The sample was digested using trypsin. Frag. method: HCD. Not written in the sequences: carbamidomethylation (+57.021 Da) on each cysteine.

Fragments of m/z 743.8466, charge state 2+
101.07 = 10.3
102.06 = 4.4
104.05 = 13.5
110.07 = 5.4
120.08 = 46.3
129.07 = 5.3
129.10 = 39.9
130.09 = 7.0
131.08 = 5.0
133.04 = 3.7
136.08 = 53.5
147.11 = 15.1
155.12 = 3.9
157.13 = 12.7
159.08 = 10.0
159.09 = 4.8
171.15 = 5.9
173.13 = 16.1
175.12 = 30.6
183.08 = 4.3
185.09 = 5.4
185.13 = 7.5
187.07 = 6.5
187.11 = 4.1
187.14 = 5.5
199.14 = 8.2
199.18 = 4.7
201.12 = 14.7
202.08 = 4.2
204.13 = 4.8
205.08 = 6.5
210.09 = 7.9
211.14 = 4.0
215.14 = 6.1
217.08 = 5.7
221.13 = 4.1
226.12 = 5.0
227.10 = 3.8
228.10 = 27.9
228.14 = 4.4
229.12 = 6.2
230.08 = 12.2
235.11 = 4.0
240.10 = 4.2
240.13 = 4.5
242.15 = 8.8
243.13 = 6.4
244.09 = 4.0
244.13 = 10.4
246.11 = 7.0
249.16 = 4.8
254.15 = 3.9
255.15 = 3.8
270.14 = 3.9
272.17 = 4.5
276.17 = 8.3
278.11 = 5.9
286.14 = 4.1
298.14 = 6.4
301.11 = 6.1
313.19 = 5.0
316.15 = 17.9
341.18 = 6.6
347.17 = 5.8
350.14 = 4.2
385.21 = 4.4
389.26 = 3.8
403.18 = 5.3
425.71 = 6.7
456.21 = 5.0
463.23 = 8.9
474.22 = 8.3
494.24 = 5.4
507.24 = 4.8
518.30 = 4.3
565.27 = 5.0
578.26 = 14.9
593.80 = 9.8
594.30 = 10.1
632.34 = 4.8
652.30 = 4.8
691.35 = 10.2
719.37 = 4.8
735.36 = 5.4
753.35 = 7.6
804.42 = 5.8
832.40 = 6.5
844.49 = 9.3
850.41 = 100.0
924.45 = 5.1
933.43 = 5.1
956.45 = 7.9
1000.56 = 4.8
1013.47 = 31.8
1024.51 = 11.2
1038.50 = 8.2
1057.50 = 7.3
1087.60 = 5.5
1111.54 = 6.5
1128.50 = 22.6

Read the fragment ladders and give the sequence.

In neutral form, the 2+ precursor at m/z 743.8466 has a mass of 1485.679 Da.

y series, reading in from the C-terminus, initial value water plus a proton (19.018):
y1 175.12: +156.10 = R
y3 347.17: +172.05 = a gap that fits D + G (order open)
y4 494.24: +147.07 = F
y5 565.27: +71.03 = A
y6 652.30: +87.03 = S
y7 753.35: +101.05 = T
y8 850.41: +97.06 = P
y9 1013.47: +163.06 = Y
y10 1128.50: +115.03 = D
Mass difference, last y ion to MH+: 358.19 = residues left unassigned

Reading from the N-terminal end, the b series starts at a proton (1.007):
b2 159.08: +158.07 = a gap that fits A + S, or G + T (order open)
b3 246.11: +87.03 = S
b5 474.22: +228.11 = a gap that fits D + L/I, or E + V, or M + P (order open)

Joining the ladders at b 246.11 and y 1128.50: 113.08 = L/I

Together the steps give [gap 158.07]SLDYPTSAF[gap 172.05]R, with each open stretch written as its mass. Leu and Ile weigh the same, so both are written L.

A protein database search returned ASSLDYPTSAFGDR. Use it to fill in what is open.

158.07 = AS (calculated 158.069)
172.05 = GD (calculated 172.048)
Calculated mass 1485.674 Da; observed 1485.679 Da.

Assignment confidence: 0.99
Identified fragments:
850.41 → y8
136.08 → imm Y
120.08 → imm F
1013.47 → y9
175.12 → y1
228.10 → b3-18
1128.50 → y10
316.15 → SLD internal
173.13 → SL-28 internal
201.12 → SL internal
159.08 → b2
474.22 → b5
753.35 → y7
246.11 → b3
425.71 → y8(2+)
341.18 → b4-18
832.40 → y8-18
298.14 → SLD-18 internal
229.12 → LD internal
347.17 → y3
494.24 → y4
403.18 → SSLD internal
456.21 → b5-18
131.08 → a2
565.27 → y5
652.30 → y6
507.24 → y9(2+)
286.14 → PTS internal